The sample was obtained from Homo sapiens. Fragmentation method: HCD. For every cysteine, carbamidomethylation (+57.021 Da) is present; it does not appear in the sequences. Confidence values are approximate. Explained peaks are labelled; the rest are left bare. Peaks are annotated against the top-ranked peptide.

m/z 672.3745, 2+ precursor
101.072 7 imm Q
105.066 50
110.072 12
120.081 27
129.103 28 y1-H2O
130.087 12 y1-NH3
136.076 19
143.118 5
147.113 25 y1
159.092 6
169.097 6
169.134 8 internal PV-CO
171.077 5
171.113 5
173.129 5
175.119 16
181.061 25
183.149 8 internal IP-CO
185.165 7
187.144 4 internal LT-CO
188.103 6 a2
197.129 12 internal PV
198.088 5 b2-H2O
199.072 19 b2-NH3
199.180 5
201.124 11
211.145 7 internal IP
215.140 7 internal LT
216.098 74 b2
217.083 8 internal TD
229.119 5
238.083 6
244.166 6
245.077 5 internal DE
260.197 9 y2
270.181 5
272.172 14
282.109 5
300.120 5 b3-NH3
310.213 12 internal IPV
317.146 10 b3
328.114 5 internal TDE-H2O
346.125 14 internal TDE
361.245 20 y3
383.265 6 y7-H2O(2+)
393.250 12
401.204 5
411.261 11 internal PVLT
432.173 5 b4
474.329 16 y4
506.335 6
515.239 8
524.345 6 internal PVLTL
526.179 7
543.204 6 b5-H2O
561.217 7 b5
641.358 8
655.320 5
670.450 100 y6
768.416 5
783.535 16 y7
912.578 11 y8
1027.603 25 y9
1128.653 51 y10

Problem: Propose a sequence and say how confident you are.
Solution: SQTDEIPVLTLK
P(correct): 0.99

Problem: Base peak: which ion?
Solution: m/z 670.450 is assigned as y6, that is, the last 6 residues (PVLTLK), charge 1+.

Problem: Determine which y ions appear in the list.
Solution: y1, y2, y3, y4, y6, y7, y8, y9 and y10.